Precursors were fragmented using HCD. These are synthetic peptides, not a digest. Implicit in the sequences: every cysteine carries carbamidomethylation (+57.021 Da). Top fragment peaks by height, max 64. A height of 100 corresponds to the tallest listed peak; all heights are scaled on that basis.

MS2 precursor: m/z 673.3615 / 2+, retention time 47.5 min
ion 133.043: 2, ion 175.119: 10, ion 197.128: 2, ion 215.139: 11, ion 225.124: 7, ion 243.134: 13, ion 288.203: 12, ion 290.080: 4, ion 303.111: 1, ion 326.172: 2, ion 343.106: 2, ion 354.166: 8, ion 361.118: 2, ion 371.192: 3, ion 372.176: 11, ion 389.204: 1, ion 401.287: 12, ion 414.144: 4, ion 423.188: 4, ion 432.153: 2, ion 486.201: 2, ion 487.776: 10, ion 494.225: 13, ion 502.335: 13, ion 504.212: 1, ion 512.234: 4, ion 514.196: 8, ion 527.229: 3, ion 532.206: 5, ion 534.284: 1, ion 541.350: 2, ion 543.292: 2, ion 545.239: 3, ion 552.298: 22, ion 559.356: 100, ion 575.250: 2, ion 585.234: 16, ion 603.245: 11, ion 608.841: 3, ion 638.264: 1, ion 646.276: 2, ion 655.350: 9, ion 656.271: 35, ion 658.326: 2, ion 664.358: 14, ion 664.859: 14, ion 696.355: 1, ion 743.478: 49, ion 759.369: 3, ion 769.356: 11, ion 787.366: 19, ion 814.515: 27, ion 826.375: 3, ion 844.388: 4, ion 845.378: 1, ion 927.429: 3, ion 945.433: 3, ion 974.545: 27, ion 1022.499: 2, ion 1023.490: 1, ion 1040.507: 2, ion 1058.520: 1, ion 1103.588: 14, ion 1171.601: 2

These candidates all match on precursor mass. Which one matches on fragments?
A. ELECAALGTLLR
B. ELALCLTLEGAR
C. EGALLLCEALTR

Answer: A
How many b and y ions does each candidate match? 21 for A, 6 for B and 4 for C.

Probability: 99%
Interpreted peaks: 133.043 = immonium C(cam); 175.119 = y1; 215.139 = a2; 225.124 = b2-H2O; 243.134 = b2; 288.203 = y2; 290.080 = internal EC; 303.111 = internal CAA; 343.106 = internal ECA-H2O; 354.166 = b3-H2O; 361.118 = internal ECA; 372.176 = b3; 401.287 = y3; 432.153 = internal ECAA; 487.776 = y9++; 502.335 = y4; 504.212 = a4; 514.196 = b4-H2O; 532.206 = b4; 541.350 = y5-H2O; 543.292 = y10-H2O++; 552.298 = y10++; 559.356 = y5; 575.250 = a5; 585.234 = b5-H2O; 603.245 = b5; 608.841 = y11++; 656.271 = b6-H2O; 664.358 = prec-H2O++; 664.859 = prec-H2O++ isotope; 743.478 = y7; 759.369 = a7; 769.356 = b7-H2O; 787.366 = b7; 814.515 = y8; 826.375 = b8-H2O; 844.388 = b8; 927.429 = b9-H2O; 945.433 = b9; 974.545 = y9; 1040.507 = b10-H2O; 1058.520 = b10; 1103.588 = y10; 1171.601 = b11